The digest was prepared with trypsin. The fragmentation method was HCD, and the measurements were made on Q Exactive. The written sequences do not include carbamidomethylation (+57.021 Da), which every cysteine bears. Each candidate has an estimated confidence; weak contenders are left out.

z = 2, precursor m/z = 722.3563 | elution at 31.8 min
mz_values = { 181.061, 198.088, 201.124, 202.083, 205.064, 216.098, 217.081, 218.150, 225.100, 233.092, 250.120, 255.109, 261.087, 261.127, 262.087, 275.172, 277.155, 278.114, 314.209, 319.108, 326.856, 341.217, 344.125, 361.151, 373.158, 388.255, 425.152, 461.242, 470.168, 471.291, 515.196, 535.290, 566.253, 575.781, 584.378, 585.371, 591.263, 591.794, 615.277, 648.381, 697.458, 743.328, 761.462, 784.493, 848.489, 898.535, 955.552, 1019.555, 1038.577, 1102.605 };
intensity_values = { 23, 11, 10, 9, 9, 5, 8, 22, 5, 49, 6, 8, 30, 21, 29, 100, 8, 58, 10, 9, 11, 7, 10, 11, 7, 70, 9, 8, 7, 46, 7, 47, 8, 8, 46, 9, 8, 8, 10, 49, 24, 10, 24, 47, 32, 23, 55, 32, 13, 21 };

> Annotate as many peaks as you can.
y(2)-NH3+: 201.124
internal NS: 202.083
internal M[Oxidation]G: 205.064
y(2)+: 218.150
a(2)+: 250.120
b(2)-NH3+: 261.087
internal LM[Oxidation]: 261.127
internal NM[Oxidation]: 262.087
y(3)+: 275.172
b(2)+: 278.114
internal SLL: 314.209
internal NM[Oxidation]G: 319.108
b(3)-CH4SO+: 361.151
y(4)+: 388.255
b(3)+: 425.152
internal SLLM[Oxidation]: 461.242
y(5)-CH4SO+: 471.291
y(5)+: 535.290
y(6)-CH4SO+: 584.378
y(6)+: 648.381
y(7)-CH4SO+: 697.458
y(7)+: 761.462
y(8)-CH4SO+: 784.493
y(8)+: 848.489
y(9)-CH4SO+: 898.535
y(10)-CH4SO+: 955.552
y(10)+: 1019.555

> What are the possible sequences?
YNM[Oxidation]GNSLLM[Oxidation]IGAK
How sure: almost certain, 99%
Other possibilities: none

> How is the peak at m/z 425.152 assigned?
Ion: b(3)+. m/z: 425.152. Corresponds to the first 3 residues (YNM), charge 1+.

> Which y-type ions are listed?
y2, y3, y4, y5, y6, y7, y8 and y10.

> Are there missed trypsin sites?
No.